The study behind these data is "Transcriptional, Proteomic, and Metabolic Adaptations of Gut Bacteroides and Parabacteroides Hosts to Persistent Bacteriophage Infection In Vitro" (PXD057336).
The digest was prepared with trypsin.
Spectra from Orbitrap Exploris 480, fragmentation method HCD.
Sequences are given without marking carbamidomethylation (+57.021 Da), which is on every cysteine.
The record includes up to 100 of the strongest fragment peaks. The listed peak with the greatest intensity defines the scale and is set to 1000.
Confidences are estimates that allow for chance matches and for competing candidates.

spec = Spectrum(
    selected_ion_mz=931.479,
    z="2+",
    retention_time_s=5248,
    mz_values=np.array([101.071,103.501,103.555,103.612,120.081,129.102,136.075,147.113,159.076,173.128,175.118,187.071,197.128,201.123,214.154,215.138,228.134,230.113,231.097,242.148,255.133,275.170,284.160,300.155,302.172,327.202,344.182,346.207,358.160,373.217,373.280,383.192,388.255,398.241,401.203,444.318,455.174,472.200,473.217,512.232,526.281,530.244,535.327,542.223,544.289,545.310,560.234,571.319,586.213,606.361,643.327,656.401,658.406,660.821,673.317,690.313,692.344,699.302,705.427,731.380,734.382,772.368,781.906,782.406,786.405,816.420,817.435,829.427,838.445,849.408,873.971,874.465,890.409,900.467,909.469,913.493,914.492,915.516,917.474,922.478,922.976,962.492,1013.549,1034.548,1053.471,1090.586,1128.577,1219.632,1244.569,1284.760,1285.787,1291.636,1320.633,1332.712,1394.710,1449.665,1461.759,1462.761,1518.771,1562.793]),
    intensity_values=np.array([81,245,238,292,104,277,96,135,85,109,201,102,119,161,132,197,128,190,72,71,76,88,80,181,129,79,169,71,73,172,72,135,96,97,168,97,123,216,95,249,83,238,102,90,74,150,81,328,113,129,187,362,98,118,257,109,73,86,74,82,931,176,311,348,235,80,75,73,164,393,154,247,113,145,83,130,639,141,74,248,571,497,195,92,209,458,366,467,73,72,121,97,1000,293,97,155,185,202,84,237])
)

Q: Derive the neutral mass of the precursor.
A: Computed: 1860.943 Da. Method: (m/z − 1.00728) × 2.

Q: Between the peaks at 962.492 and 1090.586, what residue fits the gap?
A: The peaks are 128.094 apart, matching lysine (K) with residue mass 128.095.

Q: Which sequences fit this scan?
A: N[Deamidated]AITELEKLDYPTPTR (confidence 0.99)

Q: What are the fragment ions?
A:
m/z 175.118: y1
m/z 373.217: y3
m/z 571.319: y5
m/z 734.382: y6
m/z 849.408: y7
m/z 962.492: y8
m/z 1090.586: y9
m/z 1219.632: y10
m/z 1332.712: y11
m/z 1461.759: y12
m/z 731.380: y12²⁺
m/z 1562.793: y13
m/z 781.906: y13²⁺
m/z 838.445: y14²⁺
m/z 873.971: y15²⁺
m/z 187.071: b2
m/z 300.155: b3
m/z 401.203: b4
m/z 530.244: b5
m/z 643.327: b6
m/z 772.368: b7
m/z 900.467: b8
m/z 1013.549: b9
m/z 1128.577: b10
m/z 1291.636: b11
m/z 383.192: b4-H2O
m/z 512.232: b5-H2O
m/z 159.076: a2
m/z 922.478: prec-H2O²⁺
m/z 197.128: int. IT-H2O
m/z 215.138: int. IT
m/z 231.097: int. TE
m/z 344.182: int. ITE
m/z 136.075: immonium Y
m/z 782.406: y13²⁺ M+1
m/z 874.465: y15²⁺ M+1
m/z 1462.761: y12 M+1

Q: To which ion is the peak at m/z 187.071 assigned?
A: The peak at m/z 187.071 belongs to b2, i.e. the first 2 residues (NA), charge 1+.